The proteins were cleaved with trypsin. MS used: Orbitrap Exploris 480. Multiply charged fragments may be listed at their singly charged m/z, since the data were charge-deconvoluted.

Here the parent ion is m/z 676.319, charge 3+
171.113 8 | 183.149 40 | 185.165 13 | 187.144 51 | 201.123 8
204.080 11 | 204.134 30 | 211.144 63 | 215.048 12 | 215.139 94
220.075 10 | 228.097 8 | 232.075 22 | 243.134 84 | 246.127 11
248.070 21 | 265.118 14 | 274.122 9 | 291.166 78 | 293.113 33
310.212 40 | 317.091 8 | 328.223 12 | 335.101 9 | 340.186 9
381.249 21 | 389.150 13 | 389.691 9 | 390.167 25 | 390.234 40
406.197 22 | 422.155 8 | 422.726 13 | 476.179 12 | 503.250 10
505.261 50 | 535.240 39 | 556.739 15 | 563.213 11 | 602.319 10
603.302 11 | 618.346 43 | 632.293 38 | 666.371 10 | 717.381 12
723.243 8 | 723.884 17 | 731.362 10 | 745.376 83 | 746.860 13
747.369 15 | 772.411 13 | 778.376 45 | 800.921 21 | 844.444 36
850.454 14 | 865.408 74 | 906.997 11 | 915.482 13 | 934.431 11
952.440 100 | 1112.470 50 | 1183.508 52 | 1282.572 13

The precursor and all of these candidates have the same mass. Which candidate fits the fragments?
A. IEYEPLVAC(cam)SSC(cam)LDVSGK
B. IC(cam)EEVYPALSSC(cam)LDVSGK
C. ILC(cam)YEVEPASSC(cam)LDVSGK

(A)

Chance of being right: 0.99
Matched peaks:
m/z 171.113: int VA
m/z 183.149: int PL-CO
m/z 204.080: int AC(cam)-CO
m/z 204.134: y2
m/z 211.144: int PL
m/z 215.139: a2
m/z 220.075: int C(cam)S-CO
m/z 232.075: int AC(cam)
m/z 243.134: b2
m/z 246.127: int C(cam)L-CO
m/z 248.070: int C(cam)S
m/z 265.118: int EY-CO
m/z 274.122: int C(cam)L
m/z 291.166: y3
m/z 293.113: int EY
m/z 310.212: int PLV
m/z 317.091: int C(cam)SS-H2O
m/z 335.101: int C(cam)SS
m/z 340.186: int EPL
m/z 381.249: int PLVA
m/z 389.150: int C(cam)LD
m/z 389.691: y7++
m/z 390.167: int YEP
m/z 390.234: y4
m/z 406.197: b3
m/z 422.155: int EYE
m/z 476.179: int SC(cam)LD
m/z 503.250: int YEPL
m/z 505.261: y5
m/z 535.240: b4
m/z 556.739: y10++
m/z 618.346: y6
m/z 632.293: b5
m/z 717.381: a6
m/z 745.376: b6
m/z 746.860: y14++
m/z 778.376: y7
m/z 844.444: b7
m/z 865.408: y8
m/z 915.482: b8
m/z 934.431: y9-H2O
m/z 952.440: y9
m/z 1112.470: y10
m/z 1183.508: y11
m/z 1282.572: y12